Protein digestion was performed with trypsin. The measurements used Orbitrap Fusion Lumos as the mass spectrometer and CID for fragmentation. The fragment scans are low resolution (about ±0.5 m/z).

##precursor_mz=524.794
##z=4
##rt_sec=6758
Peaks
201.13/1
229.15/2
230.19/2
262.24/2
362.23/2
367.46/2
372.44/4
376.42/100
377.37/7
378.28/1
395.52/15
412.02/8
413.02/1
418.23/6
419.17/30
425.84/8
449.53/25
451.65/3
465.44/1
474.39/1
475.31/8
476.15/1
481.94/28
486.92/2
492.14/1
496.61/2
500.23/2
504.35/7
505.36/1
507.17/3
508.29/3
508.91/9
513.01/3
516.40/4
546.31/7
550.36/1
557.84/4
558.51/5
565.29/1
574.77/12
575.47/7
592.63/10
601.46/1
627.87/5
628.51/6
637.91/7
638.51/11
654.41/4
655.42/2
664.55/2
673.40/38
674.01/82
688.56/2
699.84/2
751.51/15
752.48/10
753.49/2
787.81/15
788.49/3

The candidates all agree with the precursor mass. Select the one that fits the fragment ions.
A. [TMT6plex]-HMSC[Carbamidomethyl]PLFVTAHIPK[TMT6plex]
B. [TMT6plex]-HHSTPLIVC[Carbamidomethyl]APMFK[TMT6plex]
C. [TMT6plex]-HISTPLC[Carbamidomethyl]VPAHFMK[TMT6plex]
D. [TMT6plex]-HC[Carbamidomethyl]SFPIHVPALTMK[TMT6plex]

Answer B: [TMT6plex]-HHSTPLIVC[Carbamidomethyl]APMFK[TMT6plex].

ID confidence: 99%
What each peak is:
ion	m/z
y(1)	376.42
y(1) isotope	377.37
b(5)++	395.52
b(10)+++	449.53
b(11)+++	481.94
b(2)	504.35
b(7)++	508.29
b(8)++	557.84
b(13)+++	574.77
b(9)++	637.91
b(10)++	673.40
y(4)	751.51
b(12)++	787.81